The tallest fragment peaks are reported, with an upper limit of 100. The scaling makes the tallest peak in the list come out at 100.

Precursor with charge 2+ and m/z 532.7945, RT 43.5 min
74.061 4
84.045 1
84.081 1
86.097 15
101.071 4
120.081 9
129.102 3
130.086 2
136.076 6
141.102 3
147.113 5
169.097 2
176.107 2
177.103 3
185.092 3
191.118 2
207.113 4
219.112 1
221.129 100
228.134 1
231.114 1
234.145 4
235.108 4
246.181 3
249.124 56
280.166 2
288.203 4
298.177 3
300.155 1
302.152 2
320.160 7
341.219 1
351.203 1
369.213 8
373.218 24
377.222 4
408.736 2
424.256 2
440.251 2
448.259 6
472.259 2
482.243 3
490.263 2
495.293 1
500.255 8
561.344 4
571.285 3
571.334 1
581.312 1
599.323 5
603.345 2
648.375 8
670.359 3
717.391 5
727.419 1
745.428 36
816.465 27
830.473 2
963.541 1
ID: TFAPSLAMVK, probability 99%
PTMs: none
Formula: C49H81N11O13S
Theoretical neutral mass: 1063.5736 Da
Precursor mass error: +0.8 ppm
Intensity explained: 85%
Bonds covered: 9 of 9
From protein: 3-amino-5-hydroxybenzoic acid synthase (slr1140, P73264)
Location: 109-118
Species: Synechocystis sp.
Neutral mass: 1063.574 Da
Peak labels: y1 at 147.113 | y2 at 246.181 | y3 at 377.222 | y4 at 448.259 | y5 at 561.344 | y6 at 648.375 | y7 at 745.428 | y7^2 at 373.218 | y8 at 816.465 | y8^2 at 408.736 | y9 at 963.541 | b2 at 249.124 | b3 at 320.160 | y1-H2O at 129.102 | y1-NH3 at 130.086 | y7-H2O at 727.419 | b2-H2O at 231.114 | b3-H2O at 302.152 | b6-H2O at 599.323 | b7-H2O at 670.359 | a1 at 74.061 | a2 at 221.129 | AP-CO internal at 141.102 | AP internal at 169.097 | PS internal at 185.092 | FA-CO internal at 191.118 | FA internal at 219.112 | PSL-H2O internal at 280.166 | PSL internal at 298.177 | APSL internal at 369.213 | PSLAM internal at 500.255 | Imm-K-NH3 at 84.081 | Imm-L/I at 86.097 | Imm-F at 120.081

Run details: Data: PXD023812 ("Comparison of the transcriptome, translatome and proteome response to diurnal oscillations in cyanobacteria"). In terms of species, the sample is from Synechocystis sp. PCC 6803 substr. GT-I. Sample conditions: strain: PCC 6803 substrain GT-I; material: cells; medium: BG-11; setting: turbidostat photobioreactor, artificial day-night light regime, 7% CO2. Proteolytic enzyme: trypsin. Instrument used: Q Exactive HF. Fragmentation used: HCD.